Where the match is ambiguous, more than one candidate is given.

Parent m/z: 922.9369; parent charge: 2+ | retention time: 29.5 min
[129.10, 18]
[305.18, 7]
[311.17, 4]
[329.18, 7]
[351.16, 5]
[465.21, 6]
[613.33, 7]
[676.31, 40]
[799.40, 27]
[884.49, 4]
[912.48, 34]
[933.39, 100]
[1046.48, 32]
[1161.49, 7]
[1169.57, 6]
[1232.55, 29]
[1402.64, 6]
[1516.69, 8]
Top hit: KAENGLADIPC[Carbamidomethyl]PNC[Carbamidomethyl]GTK
Est. probability: 0.99
PTMs: carbamidomethylation on C11 and carbamidomethylation on C14
Elemental formula: C75H125N23O27S2
Precursor error: +1.9 ppm
Explained intensity: 97%
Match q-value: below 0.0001
Source protein: Glycine--tRNA ligase (NMQ05_16380, A0ACD4B4R8)
Stretches of unproven order: K1-E3, G5-L6, P10-C11, P12-N13, G15-K17
Assignments: 933.39 is y8, 676.31 is y6, 912.48 is b9, 1046.48 is y9, 1232.55 is y11, 799.40 is b8, 129.10 is y1-H2O, 1516.69 is y14, 1161.49 is y10, 329.18 is b3, 613.33 is b6, 305.18 is y3, 1402.64 is y13, 1169.57 is b11, 465.21 is y4, 311.17 is b3-H2O

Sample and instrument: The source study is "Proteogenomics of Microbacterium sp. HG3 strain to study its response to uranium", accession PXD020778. Organism: Microbacterium sp. Proteolysis was carried out with trypsin. The instrument in this experiment was Q Exactive HF.